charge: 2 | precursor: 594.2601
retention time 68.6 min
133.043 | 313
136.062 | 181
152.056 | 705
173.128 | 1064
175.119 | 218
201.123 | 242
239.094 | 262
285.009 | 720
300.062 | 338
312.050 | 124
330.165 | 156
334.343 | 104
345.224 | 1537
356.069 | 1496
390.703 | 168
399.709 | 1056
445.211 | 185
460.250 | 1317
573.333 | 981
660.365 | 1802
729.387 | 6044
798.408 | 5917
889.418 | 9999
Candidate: SLC(+57.02)S(+79.97)SLDGLR 98%
Modifications: carbamidomethylation on C3 and phosphorylation on S4 | Molecular formula: C44H79N14O20PS | Calculated mass: 1186.5053 Da | Mass error: +0.3 ppm | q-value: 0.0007 | Protein match: Gag protein (Q3UGR7) | Observed mass: 1186.506 Da
Peaks accounted for: 889.418 is y(8)-98, 729.387 is y(7)-98, 660.365 is y(6), 345.224 is y(3), 460.250 is y(4), 173.128 is a(2), 573.333 is y(5), 133.043 is imm. C(cam), 201.123 is b(2), 175.119 is y(1), 445.211 is y(8)-98^2

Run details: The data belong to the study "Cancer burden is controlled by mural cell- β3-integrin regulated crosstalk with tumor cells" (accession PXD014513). Organism(s): Mus musculus. Sample details: extract: TiO2 phosphopeptide enrichment. Digestion: trypsin. Source instrument: Q Exactive Plus.